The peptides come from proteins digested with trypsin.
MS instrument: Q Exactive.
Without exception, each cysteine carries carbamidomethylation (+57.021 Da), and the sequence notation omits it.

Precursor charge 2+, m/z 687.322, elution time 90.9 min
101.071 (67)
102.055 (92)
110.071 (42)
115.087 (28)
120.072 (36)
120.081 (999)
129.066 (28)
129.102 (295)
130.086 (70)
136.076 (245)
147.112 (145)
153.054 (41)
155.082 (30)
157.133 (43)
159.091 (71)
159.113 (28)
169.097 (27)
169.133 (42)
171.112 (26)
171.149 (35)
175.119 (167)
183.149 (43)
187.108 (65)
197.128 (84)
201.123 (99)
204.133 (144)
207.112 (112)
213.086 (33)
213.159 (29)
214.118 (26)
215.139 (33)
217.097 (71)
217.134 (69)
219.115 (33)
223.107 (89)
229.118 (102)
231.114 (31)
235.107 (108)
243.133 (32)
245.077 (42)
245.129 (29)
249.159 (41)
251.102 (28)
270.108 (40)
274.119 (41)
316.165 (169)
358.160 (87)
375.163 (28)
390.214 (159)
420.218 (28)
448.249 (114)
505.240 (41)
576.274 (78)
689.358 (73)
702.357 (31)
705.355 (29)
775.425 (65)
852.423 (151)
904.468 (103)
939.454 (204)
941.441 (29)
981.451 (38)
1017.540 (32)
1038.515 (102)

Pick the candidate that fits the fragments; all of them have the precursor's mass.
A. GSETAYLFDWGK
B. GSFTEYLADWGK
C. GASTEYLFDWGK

B, peptide GSFTEYLADWGK.

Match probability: 0.99
Fragment matches:
- imm E, 102.06
- imm F, 120.08
- y1-H2O, 129.10
- y1-NH3, 130.09
- imm Y, 136.08
- y1, 147.11
- imm W, 159.09
- y2-NH3, 187.11
- y2, 204.13
- SF-CO internal, 207.11
- SF-H2O internal, 217.10
- SF internal, 235.11
- b3-H2O, 274.12
- b4-H2O, 375.16
- y3, 390.21
- y4, 505.24
- y5, 576.27
- y6, 689.36
- y7, 852.42